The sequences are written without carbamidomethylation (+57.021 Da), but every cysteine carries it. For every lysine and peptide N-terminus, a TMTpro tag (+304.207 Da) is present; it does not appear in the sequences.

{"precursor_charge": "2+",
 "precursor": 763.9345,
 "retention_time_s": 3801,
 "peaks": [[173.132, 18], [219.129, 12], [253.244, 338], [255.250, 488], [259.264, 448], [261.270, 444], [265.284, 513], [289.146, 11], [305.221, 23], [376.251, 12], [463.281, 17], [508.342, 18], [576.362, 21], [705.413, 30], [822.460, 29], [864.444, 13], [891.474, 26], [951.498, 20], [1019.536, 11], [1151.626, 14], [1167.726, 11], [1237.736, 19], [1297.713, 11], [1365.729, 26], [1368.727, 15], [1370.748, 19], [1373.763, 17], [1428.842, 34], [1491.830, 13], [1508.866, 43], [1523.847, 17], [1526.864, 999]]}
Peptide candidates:
1) ASLEGEQGK, 85%
Molecular formula: C53[13C]14H113N13[15N]4O22
Calculated mass: 1525.8597 Da
Precursor error: -3.4 ppm
Intensity explained: 32%
Bond coverage: 6 of 8
Specificity: one end was not made by the enzyme
Order taken from the database: G5-E6, G8-K9
Peak identities: 508.342 = y2, 822.460 = y5, 951.498 = y6, 1151.626 = y8, 376.251 = b1, 463.281 = b2, 576.362 = b3, 705.413 = b4, 891.474 = b6, 1019.536 = b7, 1526.864 = prec

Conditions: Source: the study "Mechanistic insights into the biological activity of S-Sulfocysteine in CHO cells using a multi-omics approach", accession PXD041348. Taxon: Cricetulus griseus. Conditions of this sample: run type: fraction series; strain: CHO-K1 GS; material: cells; extract: tryptic peptides, high pH reversed-phase fraction; fraction: fraction 2. Enzymatic digestion was performed using trypsin. Which instrument? timsTOF Pro.